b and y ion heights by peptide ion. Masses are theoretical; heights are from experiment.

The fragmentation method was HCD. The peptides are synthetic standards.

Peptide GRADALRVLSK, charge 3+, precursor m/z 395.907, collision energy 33
147.113  323 [y1]
214.130  67 [b2]
234.145  147 [y2]
285.167  32 [b3]
347.229  39 [y3]
358.245  12 [y6^2+]
370.712  999 [b7^2+]
393.763  109 [y7^2+]
400.194  394 [b4]
420.246  420 [b8^2+]
446.297  30 [y4]
451.277  18 [y8^2+]
471.231  217 [b5]
476.788  405 [b9^2+]
486.795  50 [y9^2+]
520.304  371 [b10^2+]
584.315  98 [b6]
602.398  19 [y5]
715.482  17 [y6]
786.520  16 [y7]

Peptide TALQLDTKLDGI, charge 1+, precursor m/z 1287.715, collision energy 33
173.092  453 [b2]
286.176  643 [b3]
414.235  999 [b4]
417.234  102 [y4]
527.319  434 [b5]
545.329  568 [y5]
642.346  396 [b6]
646.377  682 [y6]
743.393  372 [b7]
761.404  298 [y7]
871.488  135 [b8]
874.488  170 [y8]
984.572  676 [b9]
1099.599  494 [b10]
1156.621  83 [b11]

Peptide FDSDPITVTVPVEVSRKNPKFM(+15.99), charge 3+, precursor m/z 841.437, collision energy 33
166.053  131 [y1]
263.103  999 [b2]
313.122  80 [y2]
350.135  82 [b3]
441.217  18 [y3]
465.162  184 [b4]
538.269  147 [y4]
562.214  64 [b5]
675.298  34 [b6]
724.390  656 [y12^2+]
773.924  128 [y13^2+]
776.346  21 [b7]
780.407  19 [y6]
824.448  316 [y14^2+]
873.982  177 [y15^2+]
924.506  501 [y16^2+]
981.048  83 [y17^2+]
1023.540  39 [y8]
1029.574  231 [y18^2+]
1122.609  41 [y9]
1188.117  31 [y21^2+]
1350.720  22 [y11]
1447.773  365 [y12]
1647.889  29 [y14]

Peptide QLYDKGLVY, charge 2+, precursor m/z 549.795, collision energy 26
182.081  999 [y1]
242.150  161 [b2]
281.150  253 [y2]
394.234  2 [y3]
405.213  26 [b3]
409.724  25 [b7^2+]
429.224  41 [y7^2+]
451.255  14 [y4]
459.258  93 [b8^2+]
485.766  6 [y8^2+]
520.240  15 [b4]
579.350  47 [y5]
694.377  110 [y6]
705.357  10 [b6]
818.441  103 [b7]
857.440  337 [y7]
917.509  102 [b8]
970.524  31 [y8]

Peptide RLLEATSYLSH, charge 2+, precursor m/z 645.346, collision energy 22
156.077  971 [y1]
243.109  659 [y2]
356.193  123 [y3]
467.753  35 [b8^2+]
512.319  73 [b4]
519.256  35 [y4]
524.295  87 [b9^2+]
567.811  106 [b10^2+]
583.356  31 [b5]
606.288  58 [y5]
684.404  49 [b6]
771.436  68 [b7]
778.373  49 [y7]
934.499  201 [b8]
1047.583  613 [b9]
1133.584  25 [y10]
1134.615  999 [b10]

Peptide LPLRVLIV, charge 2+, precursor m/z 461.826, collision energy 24
118.086  180 [y1]
211.144  87 [b2]
231.170  283 [y2]
346.745  312 [b6^2+]
403.287  277 [b7^2+]
405.284  999 [y7^2+]
579.398  66 [b5]
599.424  59 [y5]
692.482  683 [b6]
712.508  230 [y6]
805.566  282 [b7]
809.561  354 [y7]

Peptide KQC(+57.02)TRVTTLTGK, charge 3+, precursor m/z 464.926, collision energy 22
147.113  54 [y1]
204.134  57 [y2]
257.161  11 [b2]
305.182  26 [y3]
337.674  13 [b5^2+]
418.266  10 [y4]
488.256  14 [b8^2+]
488.793  11 [y9^2+]
519.314  10 [y5]
544.798  59 [b9^2+]
568.808  266 [y10^2+]
595.322  111 [b10^2+]
620.361  15 [y6]
623.832  189 [b11^2+]
632.838  999 [y11^2+]
719.430  10 [y7]

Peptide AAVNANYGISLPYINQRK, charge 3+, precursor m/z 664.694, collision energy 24
143.081  148 [b2]
147.113  4 [y1]
242.150  141 [b3]
303.214  5 [y2]
329.703  3 [y5^2+]
356.193  64 [b4]
427.230  63 [b5]
431.272  6 [y3]
459.761  109 [y7^2+]
516.303  23 [y8^2+]
541.273  17 [b6]
545.315  24 [y4]
559.819  89 [y9^2+]
616.362  40 [y10^2+]
644.872  388 [y11^2+]
658.399  14 [y5]
704.336  19 [b7]
726.404  264 [y12^2+]
761.358  7 [b8]
783.425  476 [y13^2+]
818.944  446 [y14^2+]
821.463  9 [y6]
874.442  8 [b9]
875.965  999 [y15^2+]
918.516  189 [y7]
925.500  253 [y16^2+]
961.018  13 [y17^2+]
1031.600  17 [y8]
1118.632  48 [y9]
1231.716  6 [y10]
1288.737  12 [y11]
1451.801  3 [y12]

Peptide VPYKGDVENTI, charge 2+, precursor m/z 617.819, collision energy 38
132.102  765 [y1]
197.128  749 [b2]
233.150  968 [y2]
330.671  96 [b6^2+]
360.192  155 [b3]
438.227  40 [y8^2+]
444.727  52 [b8^2+]
488.287  222 [b4]
545.308  101 [b5]
660.335  999 [b6]
759.404  371 [b7]
875.447  160 [y8]
888.446  659 [b8]
1002.489  453 [b9]
1038.510  63 [y9]
1135.563  114 [y10]